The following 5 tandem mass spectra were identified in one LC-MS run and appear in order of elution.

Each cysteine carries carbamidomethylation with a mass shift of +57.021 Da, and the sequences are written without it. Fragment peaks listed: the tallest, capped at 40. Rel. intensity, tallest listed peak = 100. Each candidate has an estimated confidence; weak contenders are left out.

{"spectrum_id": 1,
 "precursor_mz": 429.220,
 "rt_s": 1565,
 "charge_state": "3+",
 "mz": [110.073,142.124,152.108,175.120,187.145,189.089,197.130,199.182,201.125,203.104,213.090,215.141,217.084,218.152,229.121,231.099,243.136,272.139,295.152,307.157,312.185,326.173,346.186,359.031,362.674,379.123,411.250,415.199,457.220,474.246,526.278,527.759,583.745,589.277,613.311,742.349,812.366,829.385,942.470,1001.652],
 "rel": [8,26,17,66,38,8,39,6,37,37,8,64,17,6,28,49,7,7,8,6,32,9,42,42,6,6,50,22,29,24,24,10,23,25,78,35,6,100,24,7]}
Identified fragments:
m/z 175.120: y(1)
m/z 411.250: y(3)
m/z 526.278: y(4)
m/z 613.311: y(5)
m/z 307.157: y(5)^2
m/z 742.349: y(6)
m/z 829.385: y(7)
m/z 415.199: y(7)^2
m/z 942.470: y(8)
m/z 215.141: b(2)
m/z 295.152: y(2)-NH3
m/z 362.674: y(6)-H2O^2
m/z 812.366: y(7)-NH3
m/z 197.130: b(2)-H2O
m/z 326.173: b(3)-H2O
m/z 187.145: a(2)
m/z 189.089: int SE-CO
m/z 201.125: int LS
m/z 203.104: int TE-CO
m/z 213.090: int TE-H2O
m/z 217.084: int SE
m/z 231.099: int TE
m/z 243.136: int EL
m/z 110.073: H immonium
Top hit: LTELSESDVHR [0.99]
Calculated mass: 1284.6310 Da; From protein: Kallistatin (SERPINA4, P29622); Organism: Homo sapiens

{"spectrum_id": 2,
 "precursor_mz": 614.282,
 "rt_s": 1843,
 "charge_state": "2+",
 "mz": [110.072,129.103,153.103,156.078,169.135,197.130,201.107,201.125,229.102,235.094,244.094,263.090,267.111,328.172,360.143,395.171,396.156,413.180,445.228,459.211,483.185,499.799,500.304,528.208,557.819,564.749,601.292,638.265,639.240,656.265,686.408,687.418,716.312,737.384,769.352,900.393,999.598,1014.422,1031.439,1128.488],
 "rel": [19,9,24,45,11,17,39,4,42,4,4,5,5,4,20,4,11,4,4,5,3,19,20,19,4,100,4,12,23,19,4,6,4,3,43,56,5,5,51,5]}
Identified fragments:
m/z 156.078: y(1)
m/z 413.180: y(3)
m/z 528.208: y(4)
m/z 656.265: y(5)
m/z 769.352: y(6)
m/z 900.393: y(7)
m/z 1031.439: y(8)
m/z 1128.488: y(9)
m/z 564.749: y(9)^2
m/z 197.130: b(2)
m/z 328.172: b(3)
m/z 459.211: b(4)
m/z 267.111: y(2)-H2O
m/z 395.171: y(3)-H2O
m/z 396.156: y(3)-NH3
m/z 638.265: y(5)-H2O
m/z 639.240: y(5)-NH3
m/z 169.135: a(2)
m/z 201.107: int PM-CO
m/z 229.102: int PM
m/z 235.094: int MM-CO
m/z 244.094: int QD
m/z 263.090: int MM
m/z 360.143: int PMM
m/z 716.312: int PMMLQD
m/z 110.072: H immonium
Top hit: VPMMLQDQEH [0.99]
Calculated mass: 1226.5424 Da; From protein: Kallistatin (SERPINA4, P29622); Organism: Homo sapiens

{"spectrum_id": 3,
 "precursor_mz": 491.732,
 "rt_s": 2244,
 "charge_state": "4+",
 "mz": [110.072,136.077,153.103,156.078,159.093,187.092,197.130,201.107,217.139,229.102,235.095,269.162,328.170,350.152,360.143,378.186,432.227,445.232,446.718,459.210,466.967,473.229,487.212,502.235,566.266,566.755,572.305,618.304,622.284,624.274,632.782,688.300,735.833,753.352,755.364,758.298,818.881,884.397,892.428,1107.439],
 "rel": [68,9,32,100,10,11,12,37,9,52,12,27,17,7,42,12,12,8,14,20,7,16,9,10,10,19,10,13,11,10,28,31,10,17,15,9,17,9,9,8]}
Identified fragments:
m/z 156.078: y(1)
m/z 269.162: y(2)
m/z 432.227: y(3)
m/z 618.304: y(4)
m/z 755.364: y(5)
m/z 378.186: y(5)^2
m/z 892.428: y(6)
m/z 446.718: y(6)^2
m/z 632.782: y(9)^2
m/z 753.352: y(11)^2
m/z 818.881: y(12)^2
m/z 884.397: y(13)^2
m/z 622.284: y(14)^3
m/z 466.967: y(14)^4
m/z 197.130: b(2)
m/z 328.170: b(3)
m/z 459.210: b(4)
m/z 572.305: b(5)
m/z 502.235: y(7)-H2O^2
m/z 566.266: y(8)-H2O^2
m/z 566.755: y(8)-NH3^2
m/z 624.274: y(9)-NH3^2
m/z 688.300: y(10)-NH3^2
m/z 201.107: int PM-CO
m/z 229.102: int PM
m/z 350.152: int WY
m/z 360.143: int PMM
m/z 473.229: int PMML
m/z 487.212: int HWY
m/z 110.072: H immonium
m/z 136.077: Y immonium
m/z 159.093: W immonium
Top hit: VPMMLQDQEHHWYLH [0.99]
Calculated mass: 1962.8869 Da; From protein: Kallistatin (SERPINA4, P29622); Organism: Homo sapiens

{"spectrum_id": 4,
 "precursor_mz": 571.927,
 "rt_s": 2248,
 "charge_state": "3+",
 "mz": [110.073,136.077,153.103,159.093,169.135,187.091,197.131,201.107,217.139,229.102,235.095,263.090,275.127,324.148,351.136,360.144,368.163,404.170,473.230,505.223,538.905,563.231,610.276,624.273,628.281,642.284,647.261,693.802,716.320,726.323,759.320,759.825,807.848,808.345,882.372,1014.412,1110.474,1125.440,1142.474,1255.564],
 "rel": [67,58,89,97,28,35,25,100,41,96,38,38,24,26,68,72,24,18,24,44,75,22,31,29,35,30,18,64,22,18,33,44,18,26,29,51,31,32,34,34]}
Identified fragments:
m/z 368.163: y(2)
m/z 505.223: y(3)
m/z 642.284: y(4)
m/z 1014.412: y(7)
m/z 1142.474: y(8)
m/z 1255.564: y(9)
m/z 628.281: y(9)^2
m/z 693.802: y(10)^2
m/z 759.320: y(11)^2
m/z 807.848: y(12)^2
m/z 538.905: y(12)^3
m/z 197.131: b(2)
m/z 624.273: y(4)-H2O
m/z 1125.440: y(8)-NH3
m/z 563.231: y(8)-NH3^2
m/z 169.135: a(2)
m/z 201.107: int PM-CO
m/z 229.102: int PM
m/z 235.095: int MM-CO
m/z 263.090: int MM
m/z 275.127: int HH
m/z 324.148: int HW
m/z 360.144: int PMM
m/z 404.170: int EHH
m/z 473.230: int PMML
m/z 716.320: int PMMLQD
m/z 110.073: H immonium
m/z 136.077: Y immonium
m/z 159.093: W immonium
m/z 759.825: y(11)^2 M+1
m/z 808.345: y(12)^2 M+1
Top hit: VPMMLQDQEHHWY [0.99]
Calculated mass: 1712.7439 Da; From protein: Kallistatin (SERPINA4, P29622); Organism: Homo sapiens

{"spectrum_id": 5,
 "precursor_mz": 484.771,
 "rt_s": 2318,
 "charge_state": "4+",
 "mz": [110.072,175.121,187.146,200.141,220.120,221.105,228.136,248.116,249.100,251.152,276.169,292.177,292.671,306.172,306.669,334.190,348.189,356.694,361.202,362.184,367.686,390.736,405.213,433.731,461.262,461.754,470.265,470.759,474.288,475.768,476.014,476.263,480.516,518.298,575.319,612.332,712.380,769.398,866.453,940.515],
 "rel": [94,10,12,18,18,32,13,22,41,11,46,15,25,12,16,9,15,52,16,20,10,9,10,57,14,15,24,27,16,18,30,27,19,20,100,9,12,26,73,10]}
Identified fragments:
m/z 175.121: y(1)
m/z 276.169: y(2)
m/z 405.213: y(3)
m/z 518.298: y(4)
m/z 575.319: y(5)
m/z 712.380: y(6)
m/z 356.694: y(6)^2
m/z 769.398: y(7)
m/z 866.453: y(8)
m/z 433.731: y(8)^2
m/z 248.116: b(2)-H2O
m/z 249.100: b(2)-NH3
m/z 361.202: b(3)-H2O
m/z 362.184: b(3)-NH3
m/z 474.288: b(4)-H2O
m/z 612.332: b(5)-NH3
m/z 306.172: b(5)-H2O^2
m/z 306.669: b(5)-NH3^2
m/z 940.515: b(8)-NH3
m/z 470.265: b(8)-H2O^2
m/z 470.759: b(8)-NH3^2
m/z 480.516: parent-NH3^4
m/z 200.141: int LN-CO
m/z 228.136: int LN
m/z 251.152: int HL
m/z 110.072: H immonium
Top hit: QHLLHTLNLPGHGLETR [0.99]
Calculated mass: 1935.0439 Da; From protein: Kallistatin (SERPINA4, P29622); Organism: Homo sapiens

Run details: Taxonomy: Homo sapiens. Which fragmentation method? HCD.